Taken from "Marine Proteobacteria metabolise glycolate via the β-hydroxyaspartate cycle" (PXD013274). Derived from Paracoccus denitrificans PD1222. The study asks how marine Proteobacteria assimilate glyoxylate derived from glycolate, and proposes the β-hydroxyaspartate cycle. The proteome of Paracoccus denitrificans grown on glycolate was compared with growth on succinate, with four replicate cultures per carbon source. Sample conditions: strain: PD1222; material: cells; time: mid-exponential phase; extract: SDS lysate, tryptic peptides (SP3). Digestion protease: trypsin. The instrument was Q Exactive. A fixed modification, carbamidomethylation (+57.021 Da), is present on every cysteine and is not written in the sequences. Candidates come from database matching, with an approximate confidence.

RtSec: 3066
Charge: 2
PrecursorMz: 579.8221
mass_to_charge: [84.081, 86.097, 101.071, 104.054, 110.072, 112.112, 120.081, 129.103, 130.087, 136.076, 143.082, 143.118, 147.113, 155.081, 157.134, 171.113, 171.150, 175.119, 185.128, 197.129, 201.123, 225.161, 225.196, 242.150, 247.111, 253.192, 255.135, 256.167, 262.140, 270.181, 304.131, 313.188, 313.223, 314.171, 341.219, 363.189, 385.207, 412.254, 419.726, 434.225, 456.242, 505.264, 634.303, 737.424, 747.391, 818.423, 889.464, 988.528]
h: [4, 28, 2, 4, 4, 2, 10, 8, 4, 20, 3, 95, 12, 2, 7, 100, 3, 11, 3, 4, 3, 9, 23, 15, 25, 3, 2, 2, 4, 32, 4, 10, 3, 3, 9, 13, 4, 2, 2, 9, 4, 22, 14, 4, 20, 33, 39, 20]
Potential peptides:
#1 AVVAALEAATDK (0.99)
Modifications: none; Formula: C50H87N13O18; Calculated monoisotopic mass: 1157.6292 Da; Intensity explained: 77%; Neutral mass: 1157.630 Da
Identified fragments:
- K-NH3 immonium, 84.081
- L/I immonium, 86.097
- y1-H2O, 129.103
- y1-NH3, 130.087
- internal AA, 143.082
- a2, 143.118
- y1, 147.113
- internal AL-CO, 157.134
- b2, 171.113
- internal AL, 185.128
- internal VAA, 242.150
- internal AAL, 256.167
- y2, 262.140
- b3, 270.181
- a4, 313.223
- internal ALE, 314.171
- b4, 341.219
- y3, 363.189
- internal AALE, 385.207
- b5, 412.254
- y4, 434.225
- y5, 505.264
- y6, 634.303
- y7, 747.391
- y8, 818.423
- y9, 889.464
- y10, 988.528